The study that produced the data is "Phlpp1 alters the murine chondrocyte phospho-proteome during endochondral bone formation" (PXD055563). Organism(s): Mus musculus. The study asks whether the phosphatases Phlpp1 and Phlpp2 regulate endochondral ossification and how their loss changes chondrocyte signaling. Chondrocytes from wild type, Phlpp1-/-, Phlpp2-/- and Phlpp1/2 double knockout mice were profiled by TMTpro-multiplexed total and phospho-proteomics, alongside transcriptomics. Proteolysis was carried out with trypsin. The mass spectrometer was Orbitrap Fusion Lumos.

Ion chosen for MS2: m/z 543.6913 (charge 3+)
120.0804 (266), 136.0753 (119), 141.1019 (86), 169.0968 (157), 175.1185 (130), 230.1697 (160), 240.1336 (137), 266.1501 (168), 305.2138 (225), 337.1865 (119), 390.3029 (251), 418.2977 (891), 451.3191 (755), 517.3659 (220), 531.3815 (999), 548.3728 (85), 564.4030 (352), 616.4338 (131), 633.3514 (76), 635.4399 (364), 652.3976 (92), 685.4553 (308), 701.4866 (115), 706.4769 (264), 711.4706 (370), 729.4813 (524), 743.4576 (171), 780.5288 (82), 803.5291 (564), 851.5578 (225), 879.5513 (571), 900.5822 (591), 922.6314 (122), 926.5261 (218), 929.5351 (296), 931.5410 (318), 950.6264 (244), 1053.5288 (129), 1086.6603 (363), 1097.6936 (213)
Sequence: [TMTpro]-ILPTPPAALK[TMTpro]
Confidence: near certain, 99%
Modified residues: a TMTpro tag on the N-terminus and a TMTpro tag on K10
Precursor mass error: -0.1 ppm
Matched intensity: 60%
Backbone bonds with an ion: 8 of 9
Species: Mus musculus
Neutral mass: 1628.052 Da
Order not fixed by the main ion series: P3-T4
Matched peaks: 141.10 [internal PA-CO]; 169.10 [internal PA]; 240.13 [internal PAA]; 266.15 [internal PPA]; 305.21 [cleaved tag]; 337.19 [internal PPAA]; 390.30 [a_1]; 418.30 [b_1]; 451.32 [y_1]; 531.38 [b_2]; 564.40 [y_2]; 635.44 [y_3]; 701.49 [a_4]; 706.48 [y_4]; 711.47 [b_4-H2O]; 729.48 [b_4]; 803.53 [y_5]; 900.58 [y_6]